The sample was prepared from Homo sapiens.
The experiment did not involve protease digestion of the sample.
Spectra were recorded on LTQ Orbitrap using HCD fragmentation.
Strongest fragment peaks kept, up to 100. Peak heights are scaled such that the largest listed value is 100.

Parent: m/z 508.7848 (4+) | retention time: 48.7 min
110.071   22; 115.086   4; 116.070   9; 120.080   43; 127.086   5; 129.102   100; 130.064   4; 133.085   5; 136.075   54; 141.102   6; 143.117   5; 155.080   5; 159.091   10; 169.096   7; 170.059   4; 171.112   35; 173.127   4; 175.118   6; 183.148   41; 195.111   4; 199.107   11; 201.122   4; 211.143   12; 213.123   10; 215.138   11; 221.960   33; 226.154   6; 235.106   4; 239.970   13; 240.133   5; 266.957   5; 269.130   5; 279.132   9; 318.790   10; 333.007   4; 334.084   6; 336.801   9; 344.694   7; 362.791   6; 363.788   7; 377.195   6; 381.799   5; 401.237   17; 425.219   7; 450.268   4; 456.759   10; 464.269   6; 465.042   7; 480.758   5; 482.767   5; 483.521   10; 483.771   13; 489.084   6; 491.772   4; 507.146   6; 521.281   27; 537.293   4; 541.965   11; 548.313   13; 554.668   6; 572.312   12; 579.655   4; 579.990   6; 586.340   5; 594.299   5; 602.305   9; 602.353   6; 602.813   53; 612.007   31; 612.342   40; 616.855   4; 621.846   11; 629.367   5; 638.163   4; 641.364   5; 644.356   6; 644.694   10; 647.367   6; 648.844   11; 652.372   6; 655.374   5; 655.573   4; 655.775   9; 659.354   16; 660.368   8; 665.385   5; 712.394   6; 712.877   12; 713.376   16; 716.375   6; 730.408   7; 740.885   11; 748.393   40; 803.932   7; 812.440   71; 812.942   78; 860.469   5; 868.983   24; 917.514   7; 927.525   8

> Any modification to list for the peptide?
No reportable modification.

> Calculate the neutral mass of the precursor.
It is 2031.110 Da, since (m/z − 1.00728) × 4 gives that value.

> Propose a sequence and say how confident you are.
TPPIKAQYVRLYPQVCR
Match confidence: 0.99

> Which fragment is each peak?
812.942 (y13^2+ iso1), 812.440 (y13^2+), 136.075 (imm. Y), 612.342 (y15^3+ iso1), 748.393 (y12^2+), 171.112 (a2), 612.007 (y15^3+), 868.983 (y14^2+), 713.376 (y11^2+ iso1), 483.771 (y16^4+ iso1), 712.877 (y11^2+), 199.107 (b2), 541.965 (y13^3+), 648.844 (y10^2+), 483.521 (y16^4+), 644.694 (y16^3+ iso1), 602.305 (y5), 803.932 (y13-17^2+), 917.514 (y15^2+), 644.356 (y16^3+), 579.990 (y14^3+ iso1), 175.118 (y1), 377.195 (y3), 860.469 (y14-17^2+), 579.655 (y14^3+)